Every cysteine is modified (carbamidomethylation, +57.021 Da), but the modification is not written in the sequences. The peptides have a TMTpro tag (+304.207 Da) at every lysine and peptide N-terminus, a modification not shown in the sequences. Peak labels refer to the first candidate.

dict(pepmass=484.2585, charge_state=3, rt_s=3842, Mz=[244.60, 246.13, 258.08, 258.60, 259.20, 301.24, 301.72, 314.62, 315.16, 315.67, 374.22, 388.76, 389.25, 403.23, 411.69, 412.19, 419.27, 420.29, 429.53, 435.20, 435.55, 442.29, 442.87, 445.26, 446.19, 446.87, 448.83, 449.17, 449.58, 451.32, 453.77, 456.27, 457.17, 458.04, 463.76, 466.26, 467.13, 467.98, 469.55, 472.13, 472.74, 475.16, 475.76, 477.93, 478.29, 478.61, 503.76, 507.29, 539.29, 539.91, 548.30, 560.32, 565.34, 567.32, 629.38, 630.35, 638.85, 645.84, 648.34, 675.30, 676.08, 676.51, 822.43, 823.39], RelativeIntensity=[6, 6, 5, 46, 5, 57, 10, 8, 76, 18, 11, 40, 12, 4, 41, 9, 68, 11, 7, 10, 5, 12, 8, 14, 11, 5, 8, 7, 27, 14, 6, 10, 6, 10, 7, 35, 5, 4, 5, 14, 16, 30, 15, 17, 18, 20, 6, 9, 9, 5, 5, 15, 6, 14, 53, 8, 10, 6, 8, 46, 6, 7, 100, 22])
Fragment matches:
y2 246.13
y3 374.22
y4 445.26
y5 560.32
y6 675.30
y7 822.43
y7^2 411.69
b1 419.27
b3 629.38
b4^2 388.76
b6^2 503.76
b7^2 539.29
b9^2 638.85
p-H2O^3 478.61
b1+i 420.29
b3+i 630.35
y7+i 823.39
Best match: NPLFDDAQAR
Estimated confidence: very high, 99%
PTMs: only the fixed ones | Share of listed intensity explained: 43% | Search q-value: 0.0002 | Protein's organism: Streptomyces formicae | Stretches of unproven order: P2-L3

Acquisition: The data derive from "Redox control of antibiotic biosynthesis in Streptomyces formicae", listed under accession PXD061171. Taxon: Streptomyces formicae. The sample: material: whole-cell biomass; medium: SFM agar; time: 5 days growth. Digestion enzyme: trypsin. Mass spectrometer Orbitrap Eclipse, fragmentation CID. MS2 resolution: low (0.5 m/z tolerance).